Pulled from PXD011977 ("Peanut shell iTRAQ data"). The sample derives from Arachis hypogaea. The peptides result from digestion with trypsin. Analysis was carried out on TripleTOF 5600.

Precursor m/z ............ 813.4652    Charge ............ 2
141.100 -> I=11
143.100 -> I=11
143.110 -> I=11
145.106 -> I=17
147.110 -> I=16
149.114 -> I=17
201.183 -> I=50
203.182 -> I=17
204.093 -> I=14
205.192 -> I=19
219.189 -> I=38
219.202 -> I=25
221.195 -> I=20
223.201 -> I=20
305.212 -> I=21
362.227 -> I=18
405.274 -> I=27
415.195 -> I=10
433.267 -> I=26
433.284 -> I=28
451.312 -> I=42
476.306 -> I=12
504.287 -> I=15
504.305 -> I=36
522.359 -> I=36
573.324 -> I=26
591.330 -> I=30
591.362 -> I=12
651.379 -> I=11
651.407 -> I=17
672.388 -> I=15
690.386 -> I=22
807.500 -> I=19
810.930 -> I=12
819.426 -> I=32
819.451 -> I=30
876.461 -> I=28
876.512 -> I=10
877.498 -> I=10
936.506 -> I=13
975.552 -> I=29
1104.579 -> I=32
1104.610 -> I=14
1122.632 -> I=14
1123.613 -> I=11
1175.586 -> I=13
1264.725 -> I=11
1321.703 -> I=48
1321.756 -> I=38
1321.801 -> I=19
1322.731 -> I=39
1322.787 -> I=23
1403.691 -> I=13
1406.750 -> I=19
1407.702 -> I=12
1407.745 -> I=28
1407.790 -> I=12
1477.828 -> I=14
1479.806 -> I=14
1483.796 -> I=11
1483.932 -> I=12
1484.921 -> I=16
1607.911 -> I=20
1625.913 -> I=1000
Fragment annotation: {"451.312": "y(1) +K[iTRAQ8plex]", "522.359": "y(2) +A", "651.407": "y(3) +E", "807.500": "y(5) +GV", "1122.632": "y(8) +SVE", "1264.725": "y(10) +AA", "433.267": "b(2) +[iTRAQ8plex]-GA", "504.305": "b(3) +A", "591.330": "b(4) +S", "819.451": "b(6) +VE", "876.461": "b(7) +G", "975.552": "b(8) +V", "1104.579": "b(9) +E", "1104.610": "y(8)-H2O", "573.324": "b(4)-H2O", "672.388": "b(5)-H2O", "405.274": "a(2)", "476.306": "a(3)", "305.212": "whole tag"}
Leading candidate: [iTRAQ8plex]-GAASVEGVEAK[iTRAQ8plex]
Assignment confidence: confident
Mods: an iTRAQ 8-plex tag on the N-terminus and an iTRAQ 8-plex tag on K11
Chemical formula: C56[13C]14H120N18[15N]2O23
Calculated mass: 1624.9246 Da
Share of listed intensity explained: 20%
Backbone bonds with an ion: 9 of 10
From protein: NAD(P)H dehydrogenase (quinone) (Ahy_A02g005799, A0A445DRP4)
Organism: Arachis hypogaea
Residues the ladder does not order: V5-E6